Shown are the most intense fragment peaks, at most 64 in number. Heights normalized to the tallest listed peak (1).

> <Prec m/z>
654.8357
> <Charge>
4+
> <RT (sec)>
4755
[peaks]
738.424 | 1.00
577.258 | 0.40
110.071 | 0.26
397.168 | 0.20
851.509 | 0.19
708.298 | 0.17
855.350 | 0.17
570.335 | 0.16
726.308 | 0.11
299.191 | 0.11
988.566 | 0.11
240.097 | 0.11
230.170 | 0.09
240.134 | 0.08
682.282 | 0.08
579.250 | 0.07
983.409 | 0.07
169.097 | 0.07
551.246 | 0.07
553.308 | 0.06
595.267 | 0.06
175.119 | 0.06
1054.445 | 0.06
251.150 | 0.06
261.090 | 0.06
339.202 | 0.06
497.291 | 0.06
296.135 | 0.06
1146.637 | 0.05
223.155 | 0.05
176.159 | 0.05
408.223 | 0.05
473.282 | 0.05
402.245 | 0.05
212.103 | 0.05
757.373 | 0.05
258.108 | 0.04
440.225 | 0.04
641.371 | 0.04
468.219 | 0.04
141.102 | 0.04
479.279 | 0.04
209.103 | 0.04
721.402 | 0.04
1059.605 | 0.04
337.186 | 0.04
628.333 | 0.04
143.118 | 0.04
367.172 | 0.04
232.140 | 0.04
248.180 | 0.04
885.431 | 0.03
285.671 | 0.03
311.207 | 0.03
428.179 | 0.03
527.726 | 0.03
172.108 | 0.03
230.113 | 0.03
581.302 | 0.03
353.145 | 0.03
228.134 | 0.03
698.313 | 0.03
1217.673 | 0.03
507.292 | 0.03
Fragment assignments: nothing assigned
Candidate: no peptide assigned

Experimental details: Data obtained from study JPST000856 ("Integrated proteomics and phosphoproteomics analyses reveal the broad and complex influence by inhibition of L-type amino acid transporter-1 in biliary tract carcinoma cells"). The sample was obtained from Homo sapiens. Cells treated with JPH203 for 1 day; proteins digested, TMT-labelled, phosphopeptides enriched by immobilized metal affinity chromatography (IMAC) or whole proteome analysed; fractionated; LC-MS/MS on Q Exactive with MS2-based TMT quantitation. Enzyme: trypsin. The instrument used was Q Exactive.